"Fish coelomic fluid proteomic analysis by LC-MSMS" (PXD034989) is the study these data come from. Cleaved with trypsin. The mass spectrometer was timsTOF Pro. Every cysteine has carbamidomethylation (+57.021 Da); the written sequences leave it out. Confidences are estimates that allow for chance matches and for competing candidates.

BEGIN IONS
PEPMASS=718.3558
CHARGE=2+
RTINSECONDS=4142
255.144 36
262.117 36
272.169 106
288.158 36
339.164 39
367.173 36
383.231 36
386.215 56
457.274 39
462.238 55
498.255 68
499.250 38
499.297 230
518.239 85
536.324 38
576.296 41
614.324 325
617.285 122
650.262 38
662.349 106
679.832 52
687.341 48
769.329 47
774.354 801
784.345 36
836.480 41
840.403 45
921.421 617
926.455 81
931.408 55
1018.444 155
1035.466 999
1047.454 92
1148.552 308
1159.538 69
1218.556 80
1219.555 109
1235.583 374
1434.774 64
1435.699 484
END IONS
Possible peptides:
- SISLNFCDLNPR, probability 99%
Mods: only the fixed ones
Calculated monoisotopic mass: 1434.6925 Da
Mass error: +3.1 ppm
Share of listed intensity explained: 82%
Bond coverage: 9 of 11
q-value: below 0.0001
Precursor neutral mass: 1434.697 Da
Stretches of unproven order: S1-I2, P11-R12
Ion assignments: 255.144 = y2-NH3, 262.117 = internal NF, 272.169 = y2, 288.158 = b3, 383.231 = b4-H2O, 386.215 = y3, 498.255 = b5-NH3, 499.297 = y4, 518.239 = y8++, 614.324 = y5, 662.349 = b6, 774.354 = y6, 921.421 = y7, 1018.444 = y8-NH3, 1035.466 = y8, 1148.552 = y9, 1218.556 = y10-NH3, 1219.555 = y10-NH3 isotope, 1235.583 = y10, 1435.699 = prec